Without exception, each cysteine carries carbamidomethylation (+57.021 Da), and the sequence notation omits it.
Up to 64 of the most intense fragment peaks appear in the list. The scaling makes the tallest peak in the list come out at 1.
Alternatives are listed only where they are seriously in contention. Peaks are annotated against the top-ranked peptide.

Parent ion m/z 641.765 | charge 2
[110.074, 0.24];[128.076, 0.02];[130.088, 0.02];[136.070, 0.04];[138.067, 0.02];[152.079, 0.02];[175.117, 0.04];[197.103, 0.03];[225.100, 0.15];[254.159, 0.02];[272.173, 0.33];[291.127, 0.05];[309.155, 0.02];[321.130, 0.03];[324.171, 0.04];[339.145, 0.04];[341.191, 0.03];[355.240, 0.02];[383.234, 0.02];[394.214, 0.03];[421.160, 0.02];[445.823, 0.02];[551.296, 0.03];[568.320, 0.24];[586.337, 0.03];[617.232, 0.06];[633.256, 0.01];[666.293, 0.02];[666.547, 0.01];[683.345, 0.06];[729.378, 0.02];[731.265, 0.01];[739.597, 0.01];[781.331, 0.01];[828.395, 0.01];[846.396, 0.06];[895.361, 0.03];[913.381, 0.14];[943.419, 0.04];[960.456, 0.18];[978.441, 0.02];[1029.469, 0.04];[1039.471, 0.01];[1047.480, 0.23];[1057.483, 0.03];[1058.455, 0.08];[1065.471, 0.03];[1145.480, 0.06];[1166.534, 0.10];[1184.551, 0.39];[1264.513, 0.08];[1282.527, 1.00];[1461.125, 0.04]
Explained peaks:
mz,ion
175.117,y1
272.173,y2
666.293,y6
781.331,y7
1145.480,y10
225.100,b2
339.145,b3
617.232,b5
731.265,b7
341.191,y3-H3PO4
421.160,y3-H2O
568.320,y6-H3PO4
683.345,y7-H3PO4
846.396,y8-H3PO4
960.456,y9-H3PO4
1047.480,y10-H3PO4
321.130,b3-H2O
913.381,b9-H3PO4
197.103,a2
633.256,precursor-NH3²⁺
1282.527,precursor
110.074,imm. H
Peptide matches:
1) HSNYDGGLS(ph)PR (99%)
Molecular formula: C50H76N17O21P
Calculated monoisotopic mass: 1281.5139 Da
Share of listed intensity explained: 69%
Bond coverage: 8 of 10
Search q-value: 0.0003
Residues the ladder does not order: L8-S9

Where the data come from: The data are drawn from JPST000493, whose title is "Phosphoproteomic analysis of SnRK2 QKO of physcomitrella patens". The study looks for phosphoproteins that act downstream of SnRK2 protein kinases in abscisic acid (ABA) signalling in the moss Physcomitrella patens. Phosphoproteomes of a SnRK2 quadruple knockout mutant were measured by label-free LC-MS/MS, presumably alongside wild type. Digestion enzyme: trypsin. The instrument was TripleTOF 5600.